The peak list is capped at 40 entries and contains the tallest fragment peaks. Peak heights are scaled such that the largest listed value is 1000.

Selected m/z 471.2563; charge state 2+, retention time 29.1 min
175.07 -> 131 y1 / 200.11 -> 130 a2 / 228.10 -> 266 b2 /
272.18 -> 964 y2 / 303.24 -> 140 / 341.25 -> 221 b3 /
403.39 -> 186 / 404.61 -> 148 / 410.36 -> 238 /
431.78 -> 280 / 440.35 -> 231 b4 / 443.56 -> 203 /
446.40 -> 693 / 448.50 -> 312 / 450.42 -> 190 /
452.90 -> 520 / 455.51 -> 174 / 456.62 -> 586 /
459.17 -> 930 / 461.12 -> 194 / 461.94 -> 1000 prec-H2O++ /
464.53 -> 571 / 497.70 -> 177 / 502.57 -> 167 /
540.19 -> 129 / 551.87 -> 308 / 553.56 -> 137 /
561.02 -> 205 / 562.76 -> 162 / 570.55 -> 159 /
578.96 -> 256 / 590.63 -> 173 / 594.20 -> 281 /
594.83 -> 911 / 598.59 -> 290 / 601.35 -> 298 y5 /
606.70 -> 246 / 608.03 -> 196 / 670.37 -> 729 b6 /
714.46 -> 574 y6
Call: (cam)-VAIVDDPR
Certainty: 0.70
Measured neutral mass: 940.498 Da

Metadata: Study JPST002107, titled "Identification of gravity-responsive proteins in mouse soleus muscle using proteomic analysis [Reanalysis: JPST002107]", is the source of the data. The sample was obtained from Mus musculus. Conditions of this sample: strain: C57BL/6J; material: soleus muscle; treatment: hindlimb unloading. Protease for the digest: trypsin. Acquired on LTQ Orbitrap Elite. Fragments were measured at unit resolution, so match them within 0.5 m/z.